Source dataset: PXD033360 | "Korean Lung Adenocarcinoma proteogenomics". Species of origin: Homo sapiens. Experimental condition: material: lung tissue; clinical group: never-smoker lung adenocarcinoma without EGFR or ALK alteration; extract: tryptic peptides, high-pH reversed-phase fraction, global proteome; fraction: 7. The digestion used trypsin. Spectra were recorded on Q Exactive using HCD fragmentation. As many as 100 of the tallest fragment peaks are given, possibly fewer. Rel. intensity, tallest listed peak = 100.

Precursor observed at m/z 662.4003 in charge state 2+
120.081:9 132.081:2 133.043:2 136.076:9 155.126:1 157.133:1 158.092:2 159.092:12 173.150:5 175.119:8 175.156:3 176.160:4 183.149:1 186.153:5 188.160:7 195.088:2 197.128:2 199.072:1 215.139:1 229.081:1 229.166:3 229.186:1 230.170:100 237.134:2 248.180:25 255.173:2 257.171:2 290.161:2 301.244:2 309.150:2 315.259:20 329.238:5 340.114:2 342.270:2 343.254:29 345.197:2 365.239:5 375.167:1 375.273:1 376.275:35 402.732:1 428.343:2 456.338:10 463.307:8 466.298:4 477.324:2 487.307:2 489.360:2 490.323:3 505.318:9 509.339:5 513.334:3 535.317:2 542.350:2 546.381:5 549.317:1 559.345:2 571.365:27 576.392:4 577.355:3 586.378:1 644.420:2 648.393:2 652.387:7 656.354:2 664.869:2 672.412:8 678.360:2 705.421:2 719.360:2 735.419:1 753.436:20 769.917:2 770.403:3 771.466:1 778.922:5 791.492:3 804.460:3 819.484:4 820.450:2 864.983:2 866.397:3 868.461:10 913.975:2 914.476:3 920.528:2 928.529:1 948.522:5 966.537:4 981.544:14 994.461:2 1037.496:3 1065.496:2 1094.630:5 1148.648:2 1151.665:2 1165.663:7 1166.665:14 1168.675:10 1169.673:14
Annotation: 120.08 immonium F | 230.17 whole tag | 315.26 a1 | 343.25 b1 | 376.28 y1 | 428.34 a2 | 456.34 b2 | 487.31 y2-18 | 505.32 y2 | 571.37 b3 | 644.42 a4 | 652.39 y3 | 672.41 b4 | 735.42 y4-18 | 753.44 y4 | 791.49 a5 | 819.48 b5 | 868.46 y5 | 920.53 a6 | 948.52 b6 | 981.54 y6
Rank 1: (+229.16)-ILDTFEK(+229.16)
Estimated confidence: 0.99
Elemental formula: C56[13C]8H104N10[15N]2O17
Calculated monoisotopic mass: 1322.7851 Da
Error: +0.7 ppm
Matched intensity: 53%
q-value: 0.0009
Protein match: Integrin alpha-L (ITGAL, P20701)
Residues: 313-319
Protein's organism: Homo sapiens
Precursor neutral mass: 1322.786 Da